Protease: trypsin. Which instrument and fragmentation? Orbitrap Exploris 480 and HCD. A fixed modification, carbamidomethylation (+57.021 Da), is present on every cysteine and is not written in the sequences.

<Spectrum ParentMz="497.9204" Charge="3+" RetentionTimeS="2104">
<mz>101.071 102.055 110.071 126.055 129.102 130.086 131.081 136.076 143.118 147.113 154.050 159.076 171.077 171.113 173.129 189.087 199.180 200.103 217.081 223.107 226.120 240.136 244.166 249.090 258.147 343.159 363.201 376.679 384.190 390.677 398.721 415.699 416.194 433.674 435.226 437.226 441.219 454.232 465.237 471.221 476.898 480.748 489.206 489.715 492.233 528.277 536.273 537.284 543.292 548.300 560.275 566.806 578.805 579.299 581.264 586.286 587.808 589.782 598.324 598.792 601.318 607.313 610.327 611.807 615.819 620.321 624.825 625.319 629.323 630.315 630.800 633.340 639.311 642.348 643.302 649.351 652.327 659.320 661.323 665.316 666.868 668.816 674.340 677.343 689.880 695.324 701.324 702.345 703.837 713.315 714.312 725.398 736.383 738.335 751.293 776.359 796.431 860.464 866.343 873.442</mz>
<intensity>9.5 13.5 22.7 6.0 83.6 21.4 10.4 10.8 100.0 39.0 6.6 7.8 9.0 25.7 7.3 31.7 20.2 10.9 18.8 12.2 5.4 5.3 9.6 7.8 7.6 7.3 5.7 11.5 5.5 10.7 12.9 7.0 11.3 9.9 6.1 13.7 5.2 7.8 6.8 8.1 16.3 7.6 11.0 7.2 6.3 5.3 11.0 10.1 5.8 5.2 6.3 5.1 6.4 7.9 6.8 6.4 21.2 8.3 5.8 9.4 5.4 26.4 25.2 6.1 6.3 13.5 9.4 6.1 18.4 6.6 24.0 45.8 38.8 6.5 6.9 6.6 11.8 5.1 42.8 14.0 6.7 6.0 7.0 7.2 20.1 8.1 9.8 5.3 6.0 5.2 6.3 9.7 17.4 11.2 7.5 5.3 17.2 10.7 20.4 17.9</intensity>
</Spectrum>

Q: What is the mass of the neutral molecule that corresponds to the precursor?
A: Mass (neutral) 1490.739 Da, computed as (m/z − 1.00728) × 3.

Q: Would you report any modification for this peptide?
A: Yes. Modification(s): oxidation on M3.

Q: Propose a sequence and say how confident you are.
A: GLM[Oxidation]TTVHSTTATQK
Est. probability: 0.99

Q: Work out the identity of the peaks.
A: 143.118 = a2; 129.102 = y1-H2O; 661.323 = y12^2+; 147.113 = y1; 171.113 = b2; 110.071 = immonium H; 130.086 = y1-NH3; 587.808 = y11^2+; 629.323 = y12-CH4SO^2+; 873.442 = y8; 736.383 = y7; 437.226 = y8^2+; 537.284 = y10^2+; 101.071 = immonium Q; 579.299 = y11-NH3^2+; 258.147 = y2-NH3; 649.351 = y6; 578.805 = y11-H2O^2+; 528.277 = y10-H2O^2+; 441.219 = y12^3+; 548.300 = y5